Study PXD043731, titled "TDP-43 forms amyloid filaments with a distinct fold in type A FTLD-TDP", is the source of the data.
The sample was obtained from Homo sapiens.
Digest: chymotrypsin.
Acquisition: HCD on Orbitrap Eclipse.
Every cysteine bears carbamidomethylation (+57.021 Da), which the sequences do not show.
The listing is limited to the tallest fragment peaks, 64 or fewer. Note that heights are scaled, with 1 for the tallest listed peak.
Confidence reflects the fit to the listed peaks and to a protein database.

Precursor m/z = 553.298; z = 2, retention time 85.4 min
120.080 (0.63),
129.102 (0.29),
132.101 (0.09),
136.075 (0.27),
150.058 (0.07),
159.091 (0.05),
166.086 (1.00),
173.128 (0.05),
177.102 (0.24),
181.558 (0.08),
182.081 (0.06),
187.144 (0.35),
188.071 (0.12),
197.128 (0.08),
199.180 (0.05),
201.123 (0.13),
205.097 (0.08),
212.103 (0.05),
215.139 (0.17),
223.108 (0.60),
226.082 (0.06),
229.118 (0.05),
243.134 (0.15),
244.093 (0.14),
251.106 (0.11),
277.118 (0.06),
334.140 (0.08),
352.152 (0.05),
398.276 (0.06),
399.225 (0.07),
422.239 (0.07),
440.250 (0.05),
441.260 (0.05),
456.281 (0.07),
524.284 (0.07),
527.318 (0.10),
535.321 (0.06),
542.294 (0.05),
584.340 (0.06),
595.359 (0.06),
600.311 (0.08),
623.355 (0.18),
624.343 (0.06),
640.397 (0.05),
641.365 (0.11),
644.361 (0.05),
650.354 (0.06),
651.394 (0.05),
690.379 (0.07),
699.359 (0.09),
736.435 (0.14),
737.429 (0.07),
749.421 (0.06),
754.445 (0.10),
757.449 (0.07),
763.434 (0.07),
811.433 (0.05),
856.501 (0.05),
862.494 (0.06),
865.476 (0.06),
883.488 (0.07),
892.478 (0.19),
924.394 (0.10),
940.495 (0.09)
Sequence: ENLKGVLEGF
Reliability: confident, 99%
Theoretical neutral mass: 1104.5815 Da
Intensity explained: 53%
Cleavages seen: 7 of 9
From protein: Transforming acidic coiled-coil-containing protein 1 (TACC1, O75410)
Precursor neutral mass: 1104.581 Da
Stretches of unproven order: E1-N2, K4-G5
Peak annotations: 120.080 = immonium F; 166.086 = y1; 205.097 = y2-H2O; 215.139 = int(LE-CO); 223.108 = y2; 226.082 = b2-H2O; 243.134 = int(LE); 244.093 = b2; 334.140 = y3-H2O; 352.152 = y3; 398.276 = int(LKGV); 399.225 = int(GVLE); 524.284 = b5-H2O; 542.294 = b5; 623.355 = b6-H2O; 624.343 = b6-NH3; 641.365 = b6; 736.435 = b7-H2O; 737.429 = b7-NH3; 749.421 = y7; 754.445 = b7; 862.494 = y8; 865.476 = b8-H2O; 883.488 = b8; 940.495 = b9